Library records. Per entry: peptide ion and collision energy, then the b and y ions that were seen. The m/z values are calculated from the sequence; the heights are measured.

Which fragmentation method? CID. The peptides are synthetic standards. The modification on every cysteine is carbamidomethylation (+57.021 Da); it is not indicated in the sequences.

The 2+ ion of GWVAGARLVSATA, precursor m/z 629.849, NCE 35
191.103 60 y2
244.108 70 b2
262.140 30 y3
343.176 70 b3
349.172 190 y4
349.690 30 b7^2
359.216 10 y7^2
414.214 50 b4
448.240 40 y5
455.767 30 b9^2
471.235 30 b5
499.283 50 b10^2
508.298 30 y11^2
534.801 150 b11^2
542.272 70 b6
561.324 30 y6
585.325 689 b12^2
601.338 120 y12^2
698.373 40 b7
717.425 50 y7
788.462 40 y8
811.457 70 b8
845.484 140 y9
910.526 999 b9
916.521 120 y10
997.558 150 b10
1015.589 40 y11
1068.595 240 b11

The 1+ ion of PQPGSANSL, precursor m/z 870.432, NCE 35
538.262 10 b6
645.320 999 y7
652.305 20 b7
739.337 20 b8
773.379 10 y8

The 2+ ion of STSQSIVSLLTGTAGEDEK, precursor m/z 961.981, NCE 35
276.119 20 b3
391.182 70 y3
404.178 20 b4
454.204 10 y9^2
491.210 30 b5
520.225 40 y4
577.246 250 y5
604.294 70 b6
648.284 270 y6
660.338 10 y13^2
703.362 100 b7
716.880 20 y14^2
749.331 250 y7
760.396 10 y15^2
790.394 50 b8
806.353 949 y8
824.425 40 y16^2
867.941 180 y17^2
903.478 160 b9
907.400 999 y9
918.465 30 y18^2
1016.562 190 b10
1020.484 829 y10
1117.610 240 b11
1133.568 290 y11
1174.631 60 b12
1220.600 929 y12
1275.679 80 b13
1319.669 649 y13
1346.716 40 b14
1403.738 40 b15
1432.753 80 y14
1519.785 80 y15
1532.780 90 b16
1647.807 50 b17
1776.850 40 b18

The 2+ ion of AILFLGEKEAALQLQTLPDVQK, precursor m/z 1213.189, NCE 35
374.240 90 y3
445.281 60 b4
489.267 20 y4
558.365 50 b5
586.320 999 y5
615.386 20 b6
628.866 40 b12^2
641.872 20 y11^2
699.404 310 y6
712.909 20 y13^2
744.429 110 b7
749.437 20 b14^2
800.451 250 y7
813.467 20 b15^2
841.478 30 y15^2
863.991 20 b16^2
872.524 60 b8
905.999 10 y16^2
928.510 140 y8
934.510 70 y17^2
969.059 20 b18^2
991.052 80 y18^2
1001.567 280 b9
1041.594 410 y9
1064.586 160 y19^2
1072.604 290 b10
1121.128 130 y20^2
1140.136 10 b21^2
1143.641 250 b11
1169.652 350 y10
1177.670 10 y21^2
1256.725 280 b12
1282.737 529 y11
1353.774 390 y12
1384.783 240 b13
1424.811 390 y13
1497.868 250 b14
1553.853 420 y14
1625.926 230 b15
1681.948 230 y15
1726.974 140 b16
1810.991 50 y16
1840.058 669 b17
1868.012 220 y17
1937.111 20 b18
1981.096 70 y18

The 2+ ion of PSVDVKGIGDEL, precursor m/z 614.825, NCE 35
185.092 90 b2
261.145 60 y2
284.160 140 b3
313.679 10 b6^2
366.200 20 y7^2
376.171 20 y3
398.732 40 b8^2
399.187 629 b4
415.735 40 y8^2
427.243 30 b9^2
433.193 110 y4
473.248 60 y9^2
484.756 280 b10^2
498.256 440 b5
522.782 40 y10^2
546.277 70 y5
549.277 589 b11^2
566.298 150 y11^2
603.298 350 y6
626.351 150 b6
683.372 90 b7
731.393 669 y7
796.456 719 b8
830.462 999 y8
853.478 110 b9
945.489 879 y9
968.505 320 b10
1044.557 629 y10
1097.547 100 b11
1131.589 500 y11

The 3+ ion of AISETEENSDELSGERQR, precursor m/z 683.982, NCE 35
272.160 80 b3
366.691 10 y6^2
401.203 60 b4
423.233 10 y7^2
487.754 30 y8^2
502.251 40 b5
545.268 20 y9^2
588.321 40 y4
588.784 70 y10^2
631.293 999 b6
645.343 150 y5
710.327 210 y12^2
760.336 20 b7
774.848 270 y13^2
825.372 699 y14^2
889.893 799 y15^2
938.414 20 b17^2

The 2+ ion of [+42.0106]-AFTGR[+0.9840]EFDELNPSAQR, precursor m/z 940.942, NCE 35
303.178 30 y2
362.171 20 b3
374.215 30 y3
419.193 10 b4
461.247 20 y4
558.299 999 y5
662.296 10 b11^2
672.342 450 y6
705.320 70 b6
731.850 10 y12^2
760.360 10 y13^2
785.426 90 y7
810.884 80 y14^2
852.389 90 b7
853.886 50 b15^2
884.418 100 y15^2
914.469 160 y8
967.416 30 b8
1029.496 80 y9
1096.458 230 b9
1176.564 70 y10
1209.542 370 b10
1305.607 70 y11
1323.585 330 b11
1519.714 10 y13
1578.707 20 b14